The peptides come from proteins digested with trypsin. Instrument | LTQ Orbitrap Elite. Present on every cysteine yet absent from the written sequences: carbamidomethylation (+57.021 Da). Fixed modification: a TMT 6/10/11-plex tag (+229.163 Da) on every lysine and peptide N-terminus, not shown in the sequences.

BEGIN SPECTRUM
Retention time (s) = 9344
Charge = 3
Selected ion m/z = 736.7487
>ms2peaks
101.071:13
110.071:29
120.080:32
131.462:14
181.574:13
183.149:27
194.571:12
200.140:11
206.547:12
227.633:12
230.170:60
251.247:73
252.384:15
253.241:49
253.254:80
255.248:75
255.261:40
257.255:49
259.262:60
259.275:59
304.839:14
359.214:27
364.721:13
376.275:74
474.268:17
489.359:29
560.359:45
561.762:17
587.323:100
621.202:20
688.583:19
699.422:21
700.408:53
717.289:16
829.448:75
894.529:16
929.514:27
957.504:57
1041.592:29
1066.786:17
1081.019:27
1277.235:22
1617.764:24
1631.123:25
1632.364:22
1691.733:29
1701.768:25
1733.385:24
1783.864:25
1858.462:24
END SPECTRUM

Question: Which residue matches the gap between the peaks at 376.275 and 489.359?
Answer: Gap: 113.084 | Match: leucine or isoleucine (L/I) | Residue mass: 113.084

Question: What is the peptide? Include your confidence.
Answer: EVELEQPIFGANYIK [firm]

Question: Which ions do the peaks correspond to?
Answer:
ion	m/z
Imm-Q	101.07
Imm-F	120.08
tag ion	230.17
b1	359.21
y1	376.28
y2	489.36
b3	587.32
b4	700.41
b5	829.45
y6	894.53
a6	929.51
b6	957.50
y7	1041.59

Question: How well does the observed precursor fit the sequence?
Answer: theoretical_mz=736.7487; error=0.0 ppm.

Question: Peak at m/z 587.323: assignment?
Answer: The ion observed at m/z 587.323 is b3. It represents the first 3 residues (EVE), charge 1+.